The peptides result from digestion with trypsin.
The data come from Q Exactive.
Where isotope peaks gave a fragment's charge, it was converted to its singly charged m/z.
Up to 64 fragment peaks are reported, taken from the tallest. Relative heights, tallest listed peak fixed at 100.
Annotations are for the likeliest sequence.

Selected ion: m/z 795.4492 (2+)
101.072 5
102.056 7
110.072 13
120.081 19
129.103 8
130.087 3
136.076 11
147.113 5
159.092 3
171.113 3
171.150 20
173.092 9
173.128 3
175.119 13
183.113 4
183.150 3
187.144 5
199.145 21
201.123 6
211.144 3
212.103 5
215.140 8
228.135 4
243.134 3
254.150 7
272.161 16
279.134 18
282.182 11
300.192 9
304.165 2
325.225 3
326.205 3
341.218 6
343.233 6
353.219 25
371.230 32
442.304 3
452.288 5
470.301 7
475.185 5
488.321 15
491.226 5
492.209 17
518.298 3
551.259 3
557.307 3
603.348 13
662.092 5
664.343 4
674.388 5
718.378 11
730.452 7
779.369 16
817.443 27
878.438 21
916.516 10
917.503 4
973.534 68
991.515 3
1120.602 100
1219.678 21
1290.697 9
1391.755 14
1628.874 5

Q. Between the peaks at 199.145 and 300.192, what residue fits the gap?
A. A difference of 101.047 is observed; it matches threonine (T), residue mass 101.048.

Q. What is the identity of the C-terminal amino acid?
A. Arginine (R)

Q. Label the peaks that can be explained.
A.
immonium F: 120.081
internal-AV: 171.113
a2: 171.150
internal-TA: 173.092
internal-VT-CO: 173.128
y1: 175.119
internal-VT-H2O: 183.113
b2: 199.145
internal-VT: 201.123
internal-VTA-H2O: 254.150
internal-VTA: 272.161
b3-H2O: 282.182
b3: 300.192
internal-VFG: 304.165
a4: 343.233
b4-H2O: 353.219
b4: 371.230
a5: 442.304
b5-H2O: 452.288
b5: 470.301
y4: 488.321
y5: 603.348
b7: 674.388
y6: 718.378
y7: 817.443
y8: 916.516
y9: 973.534
y10: 1120.602
y11: 1219.678
y12: 1290.697
y13: 1391.755

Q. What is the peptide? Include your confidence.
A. VVTAVFGVVDDSLLR
Probability: 99%
Alternatives: none close

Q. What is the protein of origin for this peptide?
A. adenylate cyclase (Tb07.30D13.150, Q57TY9), residues 526 to 540; it is shared, with other genes numbering 1.

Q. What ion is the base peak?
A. What appears at m/z 1120.602 is y10, namely the last 10 residues (FGVVDDSLLR), charge 1+.